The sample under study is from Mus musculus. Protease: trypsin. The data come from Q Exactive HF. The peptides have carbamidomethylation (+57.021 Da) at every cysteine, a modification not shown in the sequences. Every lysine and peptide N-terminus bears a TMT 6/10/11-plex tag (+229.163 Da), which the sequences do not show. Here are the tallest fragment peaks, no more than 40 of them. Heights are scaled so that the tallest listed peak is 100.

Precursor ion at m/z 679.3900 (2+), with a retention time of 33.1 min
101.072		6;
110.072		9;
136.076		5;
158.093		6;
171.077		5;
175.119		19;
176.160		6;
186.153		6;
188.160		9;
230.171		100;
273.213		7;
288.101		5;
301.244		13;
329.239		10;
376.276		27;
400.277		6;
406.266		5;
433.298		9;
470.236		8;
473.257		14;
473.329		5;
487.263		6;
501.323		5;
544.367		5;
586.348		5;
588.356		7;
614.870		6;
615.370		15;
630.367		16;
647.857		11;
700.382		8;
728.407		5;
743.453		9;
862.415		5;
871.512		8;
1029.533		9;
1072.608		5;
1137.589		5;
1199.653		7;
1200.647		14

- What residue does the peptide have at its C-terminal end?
  R = arginine.

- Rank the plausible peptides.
  VATELQPSQR, secure, 99%

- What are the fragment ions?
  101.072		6 imm. Q;
110.072		9 unassigned;
136.076		5 unassigned;
158.093		6 y1-NH3;
171.077		5 unassigned;
175.119		19 y1;
176.160		6 unassigned;
186.153		6 unassigned;
188.160		9 unassigned;
230.171		100 whole tag;
273.213		7 unassigned;
288.101		5 unassigned;
301.244		13 a1;
329.239		10 b1;
376.276		27 unassigned;
400.277		6 b2;
406.266		5 unassigned;
433.298		9 unassigned;
470.236		8 y4-NH3;
473.257		14 unassigned;
473.329		5 a3;
487.263		6 y4;
501.323		5 b3;
544.367		5 unassigned;
586.348		5 unassigned;
588.356		7 unassigned;
614.870		6 unassigned;
615.370		15 unassigned;
630.367		16 b4;
647.857		11 unassigned;
700.382		8 unassigned;
728.407		5 y6;
743.453		9 b5;
862.415		5 unassigned;
871.512		8 b6;
1029.533		9 y9;
1072.608		5 unassigned;
1137.589		5 unassigned;
1199.653		7 unassigned;
1200.647		14 unassigned